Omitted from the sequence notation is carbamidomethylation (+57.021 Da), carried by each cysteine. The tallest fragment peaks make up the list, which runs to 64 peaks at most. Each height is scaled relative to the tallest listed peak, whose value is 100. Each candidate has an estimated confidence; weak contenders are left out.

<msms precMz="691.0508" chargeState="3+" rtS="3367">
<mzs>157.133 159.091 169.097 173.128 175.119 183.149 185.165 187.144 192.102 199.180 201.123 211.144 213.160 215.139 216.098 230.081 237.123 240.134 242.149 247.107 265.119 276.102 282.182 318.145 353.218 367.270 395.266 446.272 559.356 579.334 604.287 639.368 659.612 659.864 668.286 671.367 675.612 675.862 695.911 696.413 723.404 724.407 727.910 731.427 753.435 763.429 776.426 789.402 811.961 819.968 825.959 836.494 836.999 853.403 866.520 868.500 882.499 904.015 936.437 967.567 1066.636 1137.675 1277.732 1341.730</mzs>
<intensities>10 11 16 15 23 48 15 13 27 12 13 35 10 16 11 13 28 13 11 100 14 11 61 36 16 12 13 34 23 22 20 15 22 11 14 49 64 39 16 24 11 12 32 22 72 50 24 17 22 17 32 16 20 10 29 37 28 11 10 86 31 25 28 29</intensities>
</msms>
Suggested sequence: YTAPLAIGM[Oxidation]AVTLGHLGTIR
Posterior probability: 0.99
Other candidates: none
Theoretical neutral mass: 2070.1296 Da | Precursor error: +0.5 ppm | Matched intensity: 71% | Bond coverage: 15 of 19 | From protein: MIP17260p (Prip, D3DMU9) | Location: 165-184 | Measured neutral mass: 2070.131 Da | Order not shown by the fragments: Y1-T2, G8-M9, G17-I19
Peak identities: y(1) (175.119) | y(4) (446.272) | y(5) (559.356) | y(6) (696.413) | y(7) (753.435) | y(8) (866.520) | y(9) (967.567) | y(10) (1066.636) | y(11) (1137.675) | y(13) (1341.730) | y(13)²⁺ (671.367) | y(14)²⁺ (727.910) | y(15)²⁺ (763.429) | y(16)²⁺ (819.968) | y(17)²⁺ (868.500) | y(17)³⁺ (579.334) | y(18)²⁺ (904.015) | b(2) (265.119) | y(13)-CH4SO (1277.732) | y(13)-CH4SO²⁺ (639.368) | y(14)-CH4SO²⁺ (695.911) | y(15)-CH4SO²⁺ (731.427) | y(17)-CH4SO²⁺ (836.494) | b(2)-H2O (247.107) | b(3)-H2O (318.145) | a(2) (237.123) | AP internal (169.097) | VT-CO internal (173.128) | PL-CO internal (183.149) | TL-CO internal (187.144) | VT internal (201.123) | PL internal (211.144) | TL internal (215.139) | AIG internal (242.149) | GM[Oxidation]A internal (276.102) | APL internal (282.182) | APLA internal (353.218) | PLAI internal (395.266) | y(17)-CH4SO²⁺+i (836.999)

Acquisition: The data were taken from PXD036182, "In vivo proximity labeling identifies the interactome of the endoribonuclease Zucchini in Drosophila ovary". The sample analysed here came from Drosophila melanogaster. Conditions of this sample: material: ovary; genotype: transgenic Zucchini-TurboID; treatment: bait: Zucchini-TurboID; extract: streptavidin-enriched biotinylated peptides. The digesting enzyme was trypsin. Instrument and fragmentation method: Orbitrap Eclipse, HCD.